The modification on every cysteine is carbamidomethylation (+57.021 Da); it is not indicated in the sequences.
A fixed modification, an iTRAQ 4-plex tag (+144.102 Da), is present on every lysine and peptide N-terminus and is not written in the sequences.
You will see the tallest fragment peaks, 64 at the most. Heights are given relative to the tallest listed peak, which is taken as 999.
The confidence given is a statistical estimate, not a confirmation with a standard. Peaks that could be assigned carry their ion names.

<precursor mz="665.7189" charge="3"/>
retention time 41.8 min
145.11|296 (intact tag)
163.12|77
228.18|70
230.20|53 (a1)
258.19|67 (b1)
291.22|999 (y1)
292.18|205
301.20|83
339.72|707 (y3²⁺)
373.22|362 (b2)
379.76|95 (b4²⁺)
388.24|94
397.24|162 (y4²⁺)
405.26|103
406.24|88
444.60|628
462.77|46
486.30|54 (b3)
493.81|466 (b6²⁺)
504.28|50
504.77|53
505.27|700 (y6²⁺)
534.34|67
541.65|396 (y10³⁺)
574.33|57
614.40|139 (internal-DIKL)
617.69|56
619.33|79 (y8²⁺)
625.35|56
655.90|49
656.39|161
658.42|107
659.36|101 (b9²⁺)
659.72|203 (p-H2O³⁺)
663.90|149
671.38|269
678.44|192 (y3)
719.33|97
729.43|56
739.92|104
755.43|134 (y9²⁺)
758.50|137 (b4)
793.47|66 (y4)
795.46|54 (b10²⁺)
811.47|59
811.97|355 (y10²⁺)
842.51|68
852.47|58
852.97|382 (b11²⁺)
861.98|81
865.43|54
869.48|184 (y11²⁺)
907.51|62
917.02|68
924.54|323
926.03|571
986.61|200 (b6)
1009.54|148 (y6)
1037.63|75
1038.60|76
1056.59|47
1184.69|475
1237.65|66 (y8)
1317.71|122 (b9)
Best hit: LDIKLDSEDKDK
Chance of being right: 99%
Other candidates: -
PTMs: only the fixed ones; Formula: C76[13C]12H151N19[15N]4O28; Calculated monoisotopic mass: 1994.1383 Da; Precursor mass error: -1.7 ppm; Matched intensity: 59%; Bond coverage: 9 of 11; Protein match: Elongation factor 2 (EEF2, P13639); Location: 319-330; Observed mass: 1994.135 Da; Residues whose order the peaks leave open: L5-D6, S7-E8
Looks chimeric with: FLPRPPGEK, charge 2, m/z 664.90; its peaks: 405.26 is b2; 574.33 is y4; 671.38 is y5; 924.54 is y7; 1037.63 is y8

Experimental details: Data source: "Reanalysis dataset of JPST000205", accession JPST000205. Species: Homo sapiens. Sample details: strain: HCT116; material: cells; health: colorectal cancer; itraq mix: metastatic clone (116, 117) vs non-metastatic parent clone (114, 115). Digestion protease: trypsin. Source instrument: LTQ Orbitrap Velos.